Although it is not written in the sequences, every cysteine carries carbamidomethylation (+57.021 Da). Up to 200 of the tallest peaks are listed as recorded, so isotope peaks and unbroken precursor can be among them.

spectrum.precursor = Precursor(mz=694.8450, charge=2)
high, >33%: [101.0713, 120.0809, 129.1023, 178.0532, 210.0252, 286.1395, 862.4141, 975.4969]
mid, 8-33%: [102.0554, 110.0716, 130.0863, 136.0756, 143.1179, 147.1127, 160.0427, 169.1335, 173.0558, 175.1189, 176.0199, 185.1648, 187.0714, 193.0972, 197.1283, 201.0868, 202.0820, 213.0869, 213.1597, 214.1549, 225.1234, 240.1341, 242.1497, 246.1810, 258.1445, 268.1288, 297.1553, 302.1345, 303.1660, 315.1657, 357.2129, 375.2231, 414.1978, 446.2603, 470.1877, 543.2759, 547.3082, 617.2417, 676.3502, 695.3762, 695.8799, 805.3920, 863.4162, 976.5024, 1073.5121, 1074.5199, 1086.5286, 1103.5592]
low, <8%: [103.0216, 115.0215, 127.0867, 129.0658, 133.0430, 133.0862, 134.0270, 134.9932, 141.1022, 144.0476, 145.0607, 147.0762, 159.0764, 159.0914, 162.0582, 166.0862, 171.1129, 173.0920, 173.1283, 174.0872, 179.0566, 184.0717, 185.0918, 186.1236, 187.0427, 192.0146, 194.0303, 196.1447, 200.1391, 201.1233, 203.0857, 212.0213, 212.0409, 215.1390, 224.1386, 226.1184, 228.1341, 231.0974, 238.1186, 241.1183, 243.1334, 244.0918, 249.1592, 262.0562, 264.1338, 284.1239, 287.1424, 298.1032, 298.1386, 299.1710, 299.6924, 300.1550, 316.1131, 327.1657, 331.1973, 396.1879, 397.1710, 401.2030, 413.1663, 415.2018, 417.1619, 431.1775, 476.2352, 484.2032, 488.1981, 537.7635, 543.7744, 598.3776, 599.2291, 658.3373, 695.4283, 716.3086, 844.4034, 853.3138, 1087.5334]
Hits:
#1 DGIQIGEETAEVK: 99%
Chemical formula: C58H97N15O24; Calculated mass: 1387.6831 Da; Matched intensity: 43%; Measured neutral mass: 1387.675 Da; Order not fixed by the main ion series: D1-G2
Identified fragments:
- 147.11: y1 +K
- 246.18: y2 +V
- 375.22: y3 +E
- 446.26: y4 +A
- 547.31: y5 +T
- 676.35: y6 +E
- 805.39: y7 +E
- 862.41: y8 +G
- 975.50: y9 +I
- 1103.56: y10 +Q
- 173.06: b2 +DG
- 286.14: b3 +I
- 414.20: b4 +Q
- 129.10: y1-H2O
- 130.09: y1-NH3
- 357.21: y3-H2O
- 658.34: y6-H2O
- 844.40: y8-H2O
- 1086.53: y10-NH3
- 543.28: y10-H2O^2
- 268.13: b3-H2O
- 396.19: b4-H2O
- 397.17: b4-NH3
- 145.06: a2
- 258.14: a3
- 284.12: ETA-H2O internal
- 298.10: GEE-H2O internal
- 299.17: GIQ internal
- 300.16: IGE internal
- 302.13: ETA internal
- 316.11: GEE internal
- 401.20: TAEV internal
- 417.16: GEET internal
- 431.18: EETA internal
- 101.07: Q immonium
- 102.06: E immonium
- 287.14: b3 isotope
- 415.20: b4 isotope
- 543.77: y10-H2O^2 isotope
- 863.42: y8 isotope
- 976.50: y9 isotope
- 1087.53: y10-NH3 isotope

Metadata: Sampled organism(s): Macrostomum lignano. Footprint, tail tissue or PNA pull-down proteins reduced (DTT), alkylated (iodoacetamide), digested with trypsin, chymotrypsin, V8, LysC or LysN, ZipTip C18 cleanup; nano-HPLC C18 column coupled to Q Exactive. Experimental condition: strain: DV1; material: adhesive footprints. Digestion: trypsin. MS instrument: Q Exactive | fragmentation: HCD.